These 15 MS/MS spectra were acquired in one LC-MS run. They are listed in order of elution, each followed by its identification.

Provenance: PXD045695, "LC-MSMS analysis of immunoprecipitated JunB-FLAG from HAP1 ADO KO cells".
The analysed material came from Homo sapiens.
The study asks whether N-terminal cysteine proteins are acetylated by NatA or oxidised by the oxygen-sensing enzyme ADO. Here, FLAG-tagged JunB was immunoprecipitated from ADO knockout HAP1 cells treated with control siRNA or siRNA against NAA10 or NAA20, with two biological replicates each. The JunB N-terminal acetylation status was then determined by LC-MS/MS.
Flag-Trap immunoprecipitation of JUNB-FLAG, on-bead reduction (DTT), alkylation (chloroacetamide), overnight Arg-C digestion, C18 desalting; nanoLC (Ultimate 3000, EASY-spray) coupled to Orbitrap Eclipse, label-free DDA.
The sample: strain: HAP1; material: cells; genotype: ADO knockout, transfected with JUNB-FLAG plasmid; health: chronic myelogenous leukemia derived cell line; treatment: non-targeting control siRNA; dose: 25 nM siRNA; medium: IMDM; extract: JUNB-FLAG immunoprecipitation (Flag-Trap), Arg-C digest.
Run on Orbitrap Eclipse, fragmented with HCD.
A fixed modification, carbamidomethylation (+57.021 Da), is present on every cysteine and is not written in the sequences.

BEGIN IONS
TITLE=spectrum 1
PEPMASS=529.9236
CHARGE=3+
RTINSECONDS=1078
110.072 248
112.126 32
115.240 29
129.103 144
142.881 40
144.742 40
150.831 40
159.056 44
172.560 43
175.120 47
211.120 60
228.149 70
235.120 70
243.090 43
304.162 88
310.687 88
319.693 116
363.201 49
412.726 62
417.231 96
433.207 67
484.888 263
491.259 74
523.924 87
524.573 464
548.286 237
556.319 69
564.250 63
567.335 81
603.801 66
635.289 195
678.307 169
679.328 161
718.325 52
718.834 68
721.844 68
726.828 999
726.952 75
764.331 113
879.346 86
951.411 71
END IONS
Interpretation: ARPGGKAADEAMEER
Confidence: secure
Calculated mass: 1586.7471 Da
Ions assigned: 175.120 = y1, 211.120 = b2-NH3, 228.149 = b2, 304.162 = y2, 310.687 = b7-H2O²⁺, 319.693 = b7²⁺, 412.726 = b9²⁺, 433.207 = y3, 523.924 = prec-H2O³⁺, 564.250 = y4, 567.335 = b6, 635.289 = y5, 764.331 = y6, 879.346 = y7

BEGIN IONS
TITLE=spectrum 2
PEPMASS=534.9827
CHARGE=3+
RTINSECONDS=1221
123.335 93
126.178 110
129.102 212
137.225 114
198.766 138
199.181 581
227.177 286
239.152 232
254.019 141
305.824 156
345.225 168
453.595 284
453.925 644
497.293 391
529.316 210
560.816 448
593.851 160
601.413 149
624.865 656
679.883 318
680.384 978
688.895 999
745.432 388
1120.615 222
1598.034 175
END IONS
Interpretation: LLQKFNEEKKGIR
Confidence: secure
Calculated mass: 1601.9253 Da
Ions assigned: 199.181 = a2, 227.177 = b2, 345.225 = y3, 497.293 = y12³⁺, 529.316 = prec-NH3³⁺, 560.816 = y9²⁺, 601.413 = y5, 624.865 = y10²⁺, 679.883 = y11-H2O²⁺, 680.384 = y11-NH3²⁺, 688.895 = y11²⁺, 745.432 = y12²⁺, 1120.615 = y9

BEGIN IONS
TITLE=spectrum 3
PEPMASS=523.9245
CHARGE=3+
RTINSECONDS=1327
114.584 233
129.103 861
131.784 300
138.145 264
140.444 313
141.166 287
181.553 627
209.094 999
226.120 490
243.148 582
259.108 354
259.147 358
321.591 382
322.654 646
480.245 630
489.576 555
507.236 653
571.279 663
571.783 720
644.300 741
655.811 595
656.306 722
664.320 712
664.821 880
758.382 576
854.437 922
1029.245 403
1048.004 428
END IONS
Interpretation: NKWGETPLHTACR
Confidence: probable
Calculated mass: 1568.7518 Da
Ions assigned: 226.120 = b2-NH3, 243.148 = b2, 322.654 = y5²⁺, 507.236 = y4, 571.279 = y10²⁺, 571.783 = y10²⁺ isotope, 644.300 = y5, 655.811 = y11-NH3²⁺, 664.320 = y11²⁺, 664.821 = y11²⁺ isotope, 854.437 = y7

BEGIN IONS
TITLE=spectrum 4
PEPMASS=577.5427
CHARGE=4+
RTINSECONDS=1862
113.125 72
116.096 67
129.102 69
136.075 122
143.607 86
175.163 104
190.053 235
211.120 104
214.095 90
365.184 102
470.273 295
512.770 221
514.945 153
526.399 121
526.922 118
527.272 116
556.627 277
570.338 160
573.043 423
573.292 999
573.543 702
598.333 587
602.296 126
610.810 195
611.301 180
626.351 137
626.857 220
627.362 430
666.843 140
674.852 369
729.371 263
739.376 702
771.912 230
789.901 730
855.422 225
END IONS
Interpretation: ARLEQMTEKEREQELFNR
Confidence: probable
Calculated mass: 2306.1437 Da
Ions assigned: 211.120 = b2-NH3, 470.273 = b4, 570.338 = a5, 573.043 = prec-H2O⁴⁺, 573.292 = prec-NH3⁴⁺, 573.543 = prec-NH3⁴⁺ isotope, 598.333 = b5, 602.296 = y9-NH3²⁺, 610.810 = y9²⁺, 674.852 = y10²⁺, 729.371 = b6, 739.376 = y11²⁺, 789.901 = y12²⁺, 855.422 = y13²⁺

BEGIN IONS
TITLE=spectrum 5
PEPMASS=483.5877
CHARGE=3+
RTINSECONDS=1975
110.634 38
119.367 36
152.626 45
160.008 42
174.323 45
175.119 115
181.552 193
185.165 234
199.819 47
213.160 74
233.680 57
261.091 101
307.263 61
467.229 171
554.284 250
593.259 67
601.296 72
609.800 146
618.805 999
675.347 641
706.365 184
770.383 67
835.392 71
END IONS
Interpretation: VLEQLQRDYER
Confidence: secure
Calculated mass: 1447.7419 Da
Ions assigned: 175.119 = y1, 185.165 = a2, 213.160 = b2, 467.229 = y3, 554.284 = y8²⁺, 609.800 = y9-H2O²⁺, 618.805 = y9²⁺, 675.347 = y10²⁺

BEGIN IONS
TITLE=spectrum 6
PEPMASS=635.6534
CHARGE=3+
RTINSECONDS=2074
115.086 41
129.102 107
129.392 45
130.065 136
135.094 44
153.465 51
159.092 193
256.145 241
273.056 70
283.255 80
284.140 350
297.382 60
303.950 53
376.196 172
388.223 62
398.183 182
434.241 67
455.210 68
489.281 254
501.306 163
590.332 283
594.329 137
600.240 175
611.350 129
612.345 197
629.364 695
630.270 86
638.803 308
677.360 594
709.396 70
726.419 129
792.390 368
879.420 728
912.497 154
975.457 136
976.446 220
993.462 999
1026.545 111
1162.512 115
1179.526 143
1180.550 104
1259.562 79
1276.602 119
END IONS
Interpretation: KTGTLQPWNSDSTLNSR
Confidence: secure
Calculated mass: 1903.9388 Da
Ions assigned: 159.092 = immonium W, 256.145 = internal PW-CO, 284.140 = internal PW, 376.196 = y3, 388.223 = b4, 398.183 = internal PWN, 489.281 = y4, 501.306 = b5, 590.332 = y5, 611.350 = b6-H2O, 612.345 = b6-NH3, 629.364 = b6, 638.803 = y11²⁺, 677.360 = y6, 709.396 = b7-NH3, 726.419 = b7, 792.390 = y7, 879.420 = y8, 912.497 = b8, 975.457 = y9-H2O, 976.446 = y9-NH3, 993.462 = y9, 1026.545 = b9, 1162.512 = y10-NH3, 1259.562 = y11-NH3, 1276.602 = y11

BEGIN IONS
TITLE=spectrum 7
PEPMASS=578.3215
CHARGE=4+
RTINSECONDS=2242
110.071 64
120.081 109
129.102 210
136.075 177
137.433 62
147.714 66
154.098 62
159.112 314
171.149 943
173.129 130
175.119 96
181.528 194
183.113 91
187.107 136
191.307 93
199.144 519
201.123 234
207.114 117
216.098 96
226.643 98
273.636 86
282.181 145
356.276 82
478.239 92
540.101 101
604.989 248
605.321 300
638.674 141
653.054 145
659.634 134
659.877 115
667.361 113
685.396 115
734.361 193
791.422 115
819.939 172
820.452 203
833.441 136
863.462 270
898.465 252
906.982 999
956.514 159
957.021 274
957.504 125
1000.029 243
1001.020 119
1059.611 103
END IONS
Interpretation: VVLSVSSGGQHTVLLVKDKEQS
Confidence: probable
Calculated mass: 2309.2591 Da
Ions assigned: 110.071 = immonium H, 159.112 = internal SV-CO, 171.149 = a2, 173.129 = internal LS-CO, 183.113 = internal LS-H2O, 187.107 = internal SV, 199.144 = b2, 201.123 = internal LS, 216.098 = y2-H2O, 604.989 = y17³⁺, 605.321 = y17³⁺ isotope, 734.361 = y6, 791.422 = y14²⁺, 819.939 = y15²⁺, 833.441 = y7, 863.462 = y16²⁺, 898.465 = y17-NH3²⁺, 906.982 = y17²⁺, 956.514 = y18²⁺, 957.021 = y18²⁺ isotope, 1000.029 = y19²⁺, 1059.611 = y9

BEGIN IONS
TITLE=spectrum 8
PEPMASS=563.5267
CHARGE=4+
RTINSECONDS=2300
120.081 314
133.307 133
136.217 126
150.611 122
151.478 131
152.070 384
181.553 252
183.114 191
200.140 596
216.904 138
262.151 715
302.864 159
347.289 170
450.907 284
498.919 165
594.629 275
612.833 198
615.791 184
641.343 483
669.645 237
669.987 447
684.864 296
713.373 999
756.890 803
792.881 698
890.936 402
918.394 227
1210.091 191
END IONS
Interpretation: NLQDPVPKESPKSCFFDSR
Confidence: probable
Calculated mass: 2250.0739 Da
Ions assigned: 120.081 = immonium F, 200.140 = a2, 262.151 = y2, 615.791 = y10²⁺, 792.881 = y13²⁺, 890.936 = y15²⁺, 918.394 = y7

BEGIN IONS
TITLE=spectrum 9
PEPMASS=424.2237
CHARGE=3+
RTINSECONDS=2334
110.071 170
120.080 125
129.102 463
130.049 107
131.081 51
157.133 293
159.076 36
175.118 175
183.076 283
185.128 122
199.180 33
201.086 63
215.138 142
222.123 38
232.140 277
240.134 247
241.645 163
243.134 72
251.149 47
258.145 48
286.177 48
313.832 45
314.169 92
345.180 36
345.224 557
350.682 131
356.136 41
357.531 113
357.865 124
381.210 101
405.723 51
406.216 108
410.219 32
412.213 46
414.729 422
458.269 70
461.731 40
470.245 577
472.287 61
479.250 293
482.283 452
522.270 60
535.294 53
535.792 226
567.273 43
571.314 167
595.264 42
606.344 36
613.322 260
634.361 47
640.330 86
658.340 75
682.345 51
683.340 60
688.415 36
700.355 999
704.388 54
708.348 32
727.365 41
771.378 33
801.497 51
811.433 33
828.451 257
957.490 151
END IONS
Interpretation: [Acetyl]-SALEKSMHLGR
Confidence: secure
Calculated mass: 1269.6500 Da
Ions assigned: 110.071 = immonium H, 130.049 = b1, 157.133 = internal AL-CO, 175.118 = y1, 183.076 = b2-H2O, 185.128 = internal AL, 201.086 = b2, 215.138 = internal LE-CO, 232.140 = y2, 240.134 = internal EK-H2O, 241.645 = y4²⁺, 243.134 = internal LE, 251.149 = internal HL, 258.145 = internal EK, 286.177 = a3, 314.169 = b3, 345.224 = y3, 350.682 = y6²⁺, 356.136 = internal SMH, 357.531 = y9³⁺, 357.865 = y9³⁺ isotope, 381.210 = y10³⁺, 405.723 = y7-H2O²⁺, 406.216 = y7-NH3²⁺, 414.729 = y7²⁺, 470.245 = y8-H2O²⁺, 479.250 = y8²⁺, 482.283 = y4, 535.792 = y9²⁺, 571.314 = b5, 613.322 = y5, 640.330 = b6-H2O, 658.340 = b6, 682.345 = y6-H2O, 700.355 = y6, 828.451 = y7, 957.490 = y8

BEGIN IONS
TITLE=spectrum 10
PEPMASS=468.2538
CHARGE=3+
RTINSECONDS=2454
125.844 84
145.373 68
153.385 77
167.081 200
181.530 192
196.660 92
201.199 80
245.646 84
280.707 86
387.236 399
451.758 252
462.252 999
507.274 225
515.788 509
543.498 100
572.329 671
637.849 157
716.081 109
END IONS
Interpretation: QMLQEIRESLR
Confidence: secure
Calculated mass: 1401.7398 Da
Ions assigned: 387.236 = y6²⁺, 451.758 = y7²⁺, 462.252 = prec-H2O³⁺, 507.274 = y8-NH3²⁺, 515.788 = y8²⁺, 572.329 = y9²⁺, 637.849 = y10²⁺

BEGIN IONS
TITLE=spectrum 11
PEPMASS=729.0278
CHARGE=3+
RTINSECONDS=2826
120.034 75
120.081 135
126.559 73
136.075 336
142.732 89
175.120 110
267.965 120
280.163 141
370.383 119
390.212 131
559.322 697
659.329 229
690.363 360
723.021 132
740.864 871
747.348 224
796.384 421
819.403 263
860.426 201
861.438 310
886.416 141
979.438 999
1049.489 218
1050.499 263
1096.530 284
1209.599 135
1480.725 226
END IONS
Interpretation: YSNVIQPSSFSKSTPWGGSR
Confidence: probable
Calculated mass: 2184.0600 Da
Ions assigned: 120.081 = immonium F, 136.075 = immonium Y, 175.120 = y1, 659.329 = y6, 723.021 = prec-H2O³⁺, 740.864 = y14²⁺, 796.384 = y15-NH3²⁺, 861.438 = y16²⁺, 1209.599 = y11, 1480.725 = y14
Looks chimeric with: LNEKNPDVDAICEMPSLSR, 3+, precursor 730.02. Ions: 559.322 = y5, 690.363 = y6, 819.403 = y7, 979.438 = y8, 1096.530 = b10

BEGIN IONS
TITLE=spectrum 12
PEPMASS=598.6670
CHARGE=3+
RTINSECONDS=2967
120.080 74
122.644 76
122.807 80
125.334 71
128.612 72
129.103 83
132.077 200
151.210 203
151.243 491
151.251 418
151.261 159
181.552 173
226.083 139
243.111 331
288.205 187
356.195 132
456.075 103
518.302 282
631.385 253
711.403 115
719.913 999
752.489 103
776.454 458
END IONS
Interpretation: NQIPRTPENLITEIR
Confidence: probable
Calculated mass: 1792.9795 Da
Ions assigned: 226.083 = b2-NH3, 243.111 = b2, 288.205 = y2, 356.195 = b3, 518.302 = y4, 631.385 = y5, 711.403 = y12-NH3²⁺, 719.913 = y12²⁺, 776.454 = y13²⁺

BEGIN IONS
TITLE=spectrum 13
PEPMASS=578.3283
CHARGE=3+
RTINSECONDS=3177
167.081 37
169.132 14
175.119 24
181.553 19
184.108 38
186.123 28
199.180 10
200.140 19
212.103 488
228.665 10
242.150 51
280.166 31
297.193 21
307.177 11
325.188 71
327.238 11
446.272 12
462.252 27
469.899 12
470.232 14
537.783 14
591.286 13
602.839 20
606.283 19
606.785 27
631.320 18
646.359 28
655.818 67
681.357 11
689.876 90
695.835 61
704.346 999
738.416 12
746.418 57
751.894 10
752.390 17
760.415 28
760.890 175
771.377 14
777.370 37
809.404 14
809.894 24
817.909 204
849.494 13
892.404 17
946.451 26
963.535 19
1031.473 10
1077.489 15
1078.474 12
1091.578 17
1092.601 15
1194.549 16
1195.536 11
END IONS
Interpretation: GALLSSIQNFQKGTLR
Confidence: probable
Calculated mass: 1731.9632 Da
Ions assigned: 175.119 = y1, 186.123 = y3-H2O²⁺, 242.150 = b3, 446.272 = y4, 537.783 = y9-NH3²⁺, 602.839 = y10²⁺, 646.359 = y11²⁺, 681.357 = y12-NH3²⁺, 689.876 = y12²⁺, 746.418 = y13²⁺, 849.494 = y7, 963.535 = y8

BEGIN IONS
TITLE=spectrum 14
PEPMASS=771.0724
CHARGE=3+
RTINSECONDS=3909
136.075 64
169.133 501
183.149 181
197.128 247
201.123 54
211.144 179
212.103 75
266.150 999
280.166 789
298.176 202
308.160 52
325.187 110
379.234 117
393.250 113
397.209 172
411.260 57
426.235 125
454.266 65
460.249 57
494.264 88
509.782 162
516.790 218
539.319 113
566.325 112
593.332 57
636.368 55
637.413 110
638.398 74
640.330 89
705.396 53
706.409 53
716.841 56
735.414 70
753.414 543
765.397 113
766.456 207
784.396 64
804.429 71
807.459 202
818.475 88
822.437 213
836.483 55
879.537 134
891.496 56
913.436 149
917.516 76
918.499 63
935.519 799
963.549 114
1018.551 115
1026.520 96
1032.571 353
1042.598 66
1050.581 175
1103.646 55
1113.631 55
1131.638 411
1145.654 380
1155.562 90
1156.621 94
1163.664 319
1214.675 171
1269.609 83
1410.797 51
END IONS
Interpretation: RLQEQEELENYIEHVLLR
Confidence: probable
Calculated mass: 2310.1968 Da
Ions assigned: 136.075 = immonium Y, 637.413 = y5, 716.841 = b11²⁺, 765.397 = prec-NH3³⁺, 766.456 = y6, 784.396 = b6, 879.537 = y7, 913.436 = b7, 1026.520 = b8, 1042.598 = y8, 1155.562 = b9, 1269.609 = b10

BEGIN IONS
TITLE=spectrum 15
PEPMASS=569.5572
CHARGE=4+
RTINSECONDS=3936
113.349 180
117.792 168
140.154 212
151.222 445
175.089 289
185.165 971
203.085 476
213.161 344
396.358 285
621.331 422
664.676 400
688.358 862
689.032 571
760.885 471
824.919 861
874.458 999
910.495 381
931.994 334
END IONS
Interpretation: VLAMLVQEMKSIMQRDLNR
Confidence: probable
Calculated mass: 2274.2010 Da
Ions assigned: 175.089 = internal AM-CO, 185.165 = a2, 203.085 = internal AM, 213.161 = b2, 664.676 = y16³⁺, 688.358 = y17³⁺, 760.885 = y12²⁺, 824.919 = y13²⁺, 874.458 = y14²⁺